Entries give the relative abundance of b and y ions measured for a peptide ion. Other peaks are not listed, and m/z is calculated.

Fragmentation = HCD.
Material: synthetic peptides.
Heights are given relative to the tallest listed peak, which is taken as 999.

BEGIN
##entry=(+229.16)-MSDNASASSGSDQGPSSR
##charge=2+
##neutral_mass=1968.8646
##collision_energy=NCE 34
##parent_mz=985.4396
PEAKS
175.119 : 100 <y1>
361.211 : 220 <b1>
448.243 : 80 <b2>
503.257 : 90 <y5>
563.270 : 669 <b3>
631.316 : 999 <y6>
677.313 : 100 <b4>
748.350 : 180 <b5>
835.382 : 180 <b6>
906.419 : 70 <b7>
977.428 : 250 <y10>
993.451 : 70 <b8>
1064.460 : 70 <y11>
1135.497 : 70 <y12>
1222.529 : 80 <y13>
1293.567 : 60 <y14>
1339.563 : 430 <b12>
1407.609 : 390 <y15>
1609.668 : 70 <y17>
END

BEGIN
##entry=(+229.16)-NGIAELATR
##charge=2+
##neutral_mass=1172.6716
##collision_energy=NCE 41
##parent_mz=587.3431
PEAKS
175.119 : 629 <y1>
276.167 : 80 <y2>
344.213 : 200 <b1>
347.204 : 80 <y3>
401.235 : 310 <b2>
460.288 : 350 <y4>
514.319 : 390 <b3>
585.356 : 430 <b4>
589.330 : 50 <y5>
660.367 : 140 <y6>
714.398 : 999 <b5>
773.452 : 50 <y7>
827.482 : 280 <b6>
830.473 : 180 <y8>
898.520 : 130 <b7>
END

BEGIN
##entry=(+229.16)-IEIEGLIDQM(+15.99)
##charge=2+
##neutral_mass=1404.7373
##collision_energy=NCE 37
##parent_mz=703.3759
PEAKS
166.053 : 330 <y1>
294.112 : 60 <y2>
343.254 : 110 <b1>
409.139 : 60 <y3>
472.297 : 300 <b2>
585.381 : 210 <b3>
714.424 : 290 <b4>
771.445 : 999 <b5>
884.529 : 829 <b6>
997.613 : 140 <b7>
1112.640 : 220 <b8>
1240.699 : 20 <b9>
END

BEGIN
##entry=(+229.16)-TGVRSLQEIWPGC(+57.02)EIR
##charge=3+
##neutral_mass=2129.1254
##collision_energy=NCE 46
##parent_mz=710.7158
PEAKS
175.119 : 999 <y1>
288.203 : 679 <y2>
322.208 : 120 <b4^2>
331.218 : 120 <b1>
365.724 : 60 <b5^2>
366.179 : 20 <y6^2>
388.239 : 210 <b2>
417.246 : 60 <y3>
422.266 : 50 <b6^2>
486.295 : 539 <b7^2>
487.308 : 290 <b3>
550.817 : 759 <b8^2>
577.276 : 80 <y4>
607.359 : 230 <b9^2>
634.298 : 210 <y5>
643.409 : 40 <b4>
700.398 : 310 <b10^2>
731.350 : 679 <y6>
777.435 : 50 <b12^2>
843.525 : 80 <b6>
917.430 : 180 <y7>
971.584 : 60 <b7>
1030.514 : 110 <y8>
1100.626 : 240 <b8>
1159.556 : 50 <y9>
1213.710 : 90 <b9>
1287.615 : 40 <y10>
1487.731 : 30 <y12>
END

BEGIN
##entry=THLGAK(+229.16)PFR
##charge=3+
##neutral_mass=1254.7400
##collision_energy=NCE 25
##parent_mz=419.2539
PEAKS
175.119 : 40 <y1>
239.114 : 330 <b2>
352.198 : 90 <b3>
388.753 : 10 <y4^2>
424.271 : 30 <y5^2>
452.782 : 529 <y6^2>
509.324 : 999 <y7^2>
577.853 : 20 <y8^2>
END

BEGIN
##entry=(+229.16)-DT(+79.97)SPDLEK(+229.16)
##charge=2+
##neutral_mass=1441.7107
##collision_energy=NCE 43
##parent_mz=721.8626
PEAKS
345.197 : 999 <b1>
376.276 : 929 <y1>
505.318 : 330 <y2>
526.211 : 60 <b2>
618.402 : 639 <y3>
733.429 : 90 <y4>
825.323 : 30 <b5>
830.482 : 350 <y5>
917.514 : 160 <y6>
END

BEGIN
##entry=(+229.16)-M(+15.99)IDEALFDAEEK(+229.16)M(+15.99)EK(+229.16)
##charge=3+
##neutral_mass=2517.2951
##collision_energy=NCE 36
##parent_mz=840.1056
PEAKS
376.276 : 999 <y1>
377.206 : 454 <b1>
490.290 : 91 <b2>
505.318 : 545 <y2>
569.831 : 182 <y5^2>
605.317 : 272 <b3>
652.354 : 182 <y3>
669.871 : 636 <y7^2>
734.359 : 182 <b4>
800.918 : 91 <y9^2>
805.396 : 272 <b5>
918.480 : 182 <b6>
957.500 : 91 <y12^2>
1180.576 : 91 <b8>
END